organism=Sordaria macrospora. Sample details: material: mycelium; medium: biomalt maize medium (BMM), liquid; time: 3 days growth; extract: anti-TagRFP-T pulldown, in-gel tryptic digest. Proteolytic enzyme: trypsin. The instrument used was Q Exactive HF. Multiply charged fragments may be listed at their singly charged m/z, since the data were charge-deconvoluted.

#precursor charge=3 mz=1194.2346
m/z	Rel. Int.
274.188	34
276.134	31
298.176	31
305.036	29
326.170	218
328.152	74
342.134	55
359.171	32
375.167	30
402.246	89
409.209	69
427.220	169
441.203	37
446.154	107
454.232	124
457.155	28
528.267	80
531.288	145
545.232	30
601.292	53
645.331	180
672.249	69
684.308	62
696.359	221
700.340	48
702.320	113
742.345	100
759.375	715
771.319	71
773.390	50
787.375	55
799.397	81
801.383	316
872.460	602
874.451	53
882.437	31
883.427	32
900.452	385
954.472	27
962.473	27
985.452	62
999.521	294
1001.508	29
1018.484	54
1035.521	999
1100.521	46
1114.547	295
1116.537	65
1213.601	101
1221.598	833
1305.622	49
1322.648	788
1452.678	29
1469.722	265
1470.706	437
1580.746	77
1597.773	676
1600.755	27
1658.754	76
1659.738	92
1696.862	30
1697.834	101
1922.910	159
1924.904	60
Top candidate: TPEVTC(+71.04)VVVDVSQDDPEVQFTWYINNEQVR
Match probability: 0.90
Modifications: propionamide on C6; Monoisotopic mass: 3579.6828 Da; Mass error: -0.2 ppm; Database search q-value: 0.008; Observed mass: 3579.682 Da; Stretches of unproven order: T1-E3, S12-D15, P16-E17, V29-R30
Fragment assignments:
1035.521 → y8
1221.598 → y9
1322.648 → y10
759.375 → y6
1597.773 → y12
872.460 → y7
1470.706 → y11 M+1
900.452 → b8
801.383 → b7
1114.547 → b10
999.521 → b9
1469.722 → y11
326.170 → int PEV
645.331 → y5
427.220 → b4
531.288 → y4
454.232 → int PEVQ
702.320 → b6
446.154 → int SQDD
1213.601 → b11
742.345 → y6-NH3
1659.738 → b15 M+1
402.246 → y3
799.397 → y12++
528.267 → b5
1580.746 → y12-NH3
1658.754 → b15
328.152 → b3
409.209 → b4-H2O
684.308 → b6-H2O
342.134 → int DPE
1018.484 → y8-NH3
601.292 → int PEVQF
773.390 → a7
1305.622 → y10-NH3
700.340 → int PEVTC(+71.04)V
441.203 → int DPEV
274.188 → y2
883.427 → b8-H2O M+1
882.437 → b8-H2O
276.134 → int QF
1696.862 → y13
375.167 → int VTC(+71.04)
1452.678 → y11-NH3
457.155 → int DDPE